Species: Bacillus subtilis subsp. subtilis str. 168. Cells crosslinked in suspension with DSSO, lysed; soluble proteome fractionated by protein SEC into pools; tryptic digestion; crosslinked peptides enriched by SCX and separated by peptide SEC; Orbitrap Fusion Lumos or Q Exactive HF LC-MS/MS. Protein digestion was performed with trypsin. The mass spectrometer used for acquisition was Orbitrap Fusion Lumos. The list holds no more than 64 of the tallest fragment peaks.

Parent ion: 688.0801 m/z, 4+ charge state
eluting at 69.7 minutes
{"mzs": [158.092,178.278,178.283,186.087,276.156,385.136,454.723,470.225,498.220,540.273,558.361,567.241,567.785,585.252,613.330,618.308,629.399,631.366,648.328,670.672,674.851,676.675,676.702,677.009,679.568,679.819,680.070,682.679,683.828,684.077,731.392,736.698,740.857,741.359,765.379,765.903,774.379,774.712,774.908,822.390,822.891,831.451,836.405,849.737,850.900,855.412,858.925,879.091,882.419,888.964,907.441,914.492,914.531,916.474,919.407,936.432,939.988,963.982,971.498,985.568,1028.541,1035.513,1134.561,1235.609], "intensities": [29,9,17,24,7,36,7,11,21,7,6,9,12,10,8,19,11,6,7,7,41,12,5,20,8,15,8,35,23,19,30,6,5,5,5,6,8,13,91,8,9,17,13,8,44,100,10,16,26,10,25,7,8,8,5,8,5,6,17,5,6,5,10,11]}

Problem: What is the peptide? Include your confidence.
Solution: NAGWNHEIIAYADHENPWELIEK
Est. probability: 0.99

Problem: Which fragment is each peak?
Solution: a(2) at 158.092 | b(2) at 186.087 | y(2) at 276.156 | y(5) at 631.366 | precursor-NH3(4+) at 683.828 | precursor-NH3(4+) M+1 at 684.077 | y(12)(2+) at 740.857 | y(12)(2+) M+1 at 741.359 | y(19)(3+) at 774.379 | y(19)(3+) M+1 at 774.712 | y(13)(2+) at 822.390 | y(13)(2+) M+1 at 822.891 | y(20)(3+) at 836.405 | y(21)(3+) at 855.412 | y(22)(3+) at 879.091 | y(7) at 914.492 | y(8) at 1028.541

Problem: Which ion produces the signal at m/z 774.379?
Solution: m/z 774.379 corresponds to y(19)(3+), i.e. the last 19 residues (NHEIIAYADHENPWELIEK), charge 3+.

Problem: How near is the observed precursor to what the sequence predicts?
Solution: The calculated m/z comes out at 688.0806, for an error of -0.7 ppm.